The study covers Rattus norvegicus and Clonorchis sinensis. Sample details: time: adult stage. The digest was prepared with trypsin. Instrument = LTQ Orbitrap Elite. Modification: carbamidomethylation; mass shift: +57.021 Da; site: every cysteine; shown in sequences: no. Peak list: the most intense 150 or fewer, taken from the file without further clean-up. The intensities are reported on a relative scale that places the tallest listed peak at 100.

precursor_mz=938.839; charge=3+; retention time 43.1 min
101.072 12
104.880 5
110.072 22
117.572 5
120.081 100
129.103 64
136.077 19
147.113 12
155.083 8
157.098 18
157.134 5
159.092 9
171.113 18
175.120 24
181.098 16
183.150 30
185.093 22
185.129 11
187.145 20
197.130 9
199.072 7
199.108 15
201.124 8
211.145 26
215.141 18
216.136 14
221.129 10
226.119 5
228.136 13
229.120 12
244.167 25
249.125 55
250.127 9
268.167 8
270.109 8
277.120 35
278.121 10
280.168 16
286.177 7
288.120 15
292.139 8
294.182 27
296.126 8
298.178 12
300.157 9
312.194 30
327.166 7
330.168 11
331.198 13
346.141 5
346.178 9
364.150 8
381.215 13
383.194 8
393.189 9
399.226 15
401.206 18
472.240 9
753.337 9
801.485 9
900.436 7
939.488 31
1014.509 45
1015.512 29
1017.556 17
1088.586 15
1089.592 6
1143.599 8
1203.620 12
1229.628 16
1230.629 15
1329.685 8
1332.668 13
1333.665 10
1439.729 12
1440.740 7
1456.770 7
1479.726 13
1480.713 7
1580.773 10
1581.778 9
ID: FESPLTLATDLAVQVSKPGHTYQSPK, probability 0.90
Elemental formula: C127H200N32O40 | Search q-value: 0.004 | Observed mass: 2813.495 Da | Peptide ends: one end was not made by the enzyme | Order taken from the database: F1-E2, P4-V13, Q14-V15, S16-K17, P18-Q23
Fragment assignments: 101.072 [Imm-Q] | 110.072 [Imm-H] | 120.081 [Imm-F] | 129.103 [y(1)-H2O] | 136.077 [Imm-Y] | 147.113 [y(1)] | 157.098 [y(3)-H2O^2] | 221.129 [y(4)-H2O^2] | 244.167 [y(2)] | 249.125 [a(2)] | 250.127 [a(2)+i] | 268.167 [int. TLA-H2O] | 270.109 [int. ATD-H2O] | 277.120 [b(2)] | 278.121 [b(2)+i] | 280.168 [int. SPL-H2O] | 286.177 [int. TLA] | 288.120 [int. ATD] | 294.182 [int. PLT-H2O] | 298.178 [int. SPL] | 300.157 [int. DLA] | 312.194 [int. PLT] | 330.168 [int. TDL] | 331.198 [y(3)] | 346.141 [b(3)-H2O] | 364.150 [b(3)] | 393.189 [int. PGHT] | 399.226 [int. SPLT] | 401.206 [int. LATD] | 900.436 [y(8)-NH3] | 1014.509 [y(9)] | 1015.512 [y(9)+i] | 1088.586 [b(21)-NH3^2] | 1229.628 [y(11)] | 1230.629 [y(11)+i] | 1439.729 [y(13)-NH3] | 1440.740 [y(13)-NH3+i] | 1456.770 [y(13)]